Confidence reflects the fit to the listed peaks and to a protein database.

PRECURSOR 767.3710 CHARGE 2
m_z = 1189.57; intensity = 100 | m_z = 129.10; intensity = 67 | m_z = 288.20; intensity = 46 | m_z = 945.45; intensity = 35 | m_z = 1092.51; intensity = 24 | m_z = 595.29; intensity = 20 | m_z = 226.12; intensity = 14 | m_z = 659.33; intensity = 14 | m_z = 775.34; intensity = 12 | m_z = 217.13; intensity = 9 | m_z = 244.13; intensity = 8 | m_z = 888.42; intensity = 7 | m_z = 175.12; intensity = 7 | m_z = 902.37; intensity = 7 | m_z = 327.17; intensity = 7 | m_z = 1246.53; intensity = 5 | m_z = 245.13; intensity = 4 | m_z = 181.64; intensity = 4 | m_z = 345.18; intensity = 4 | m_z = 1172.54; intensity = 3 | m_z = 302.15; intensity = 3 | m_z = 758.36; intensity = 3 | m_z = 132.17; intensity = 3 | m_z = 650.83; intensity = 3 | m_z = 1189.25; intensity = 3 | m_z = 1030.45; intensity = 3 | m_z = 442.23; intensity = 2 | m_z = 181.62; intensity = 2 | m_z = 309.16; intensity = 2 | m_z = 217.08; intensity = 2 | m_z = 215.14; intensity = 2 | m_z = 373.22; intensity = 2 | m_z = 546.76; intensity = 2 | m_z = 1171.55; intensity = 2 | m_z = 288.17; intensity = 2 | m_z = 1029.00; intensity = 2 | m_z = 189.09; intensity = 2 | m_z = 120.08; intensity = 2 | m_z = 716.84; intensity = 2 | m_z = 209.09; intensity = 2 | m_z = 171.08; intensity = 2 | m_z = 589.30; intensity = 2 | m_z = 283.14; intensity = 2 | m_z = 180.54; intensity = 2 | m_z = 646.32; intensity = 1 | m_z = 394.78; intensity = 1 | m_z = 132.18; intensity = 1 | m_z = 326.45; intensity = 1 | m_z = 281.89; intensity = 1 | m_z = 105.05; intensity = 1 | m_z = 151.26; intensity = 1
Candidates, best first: {"TDKPFGIN(-17.03)GSMDLR": 0.70, "something unlisted": 0.30}
Explained peaks:
  120.08 imm F
  175.12 y1
  189.09 a2
  217.08 b2
  217.13 internal PF-CO
  244.13 internal DK
  245.13 internal PF
  288.20 y2
  302.15 internal PFG
  327.17 b3-H2O
  345.18 b3
  373.22 internal KPF
  442.23 b4
  546.76 y10 2+
  589.30 b5
  595.29 y11 2+
  646.32 b6
  650.83 y12-NH3 2+
  659.33 y12 2+
  716.84 y13 2+
  758.36 precursor-H2O 2+
  775.34 y7
  888.42 y8
  945.45 y9
  1092.51 y10
  1171.55 y11-H2O
  1172.54 y11-NH3
  1189.57 y11
  1246.53 b12

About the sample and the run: The biological source of the sample is Arabidopsis thaliana. Sample details: genotype: DCS3 overexpression (HA tag); treatment: immunoprecipitation bait DCS3 (HA tag). The enzyme used for digestion was trypsin. The instrument in this experiment was Orbitrap Fusion; ions were fragmented by HCD.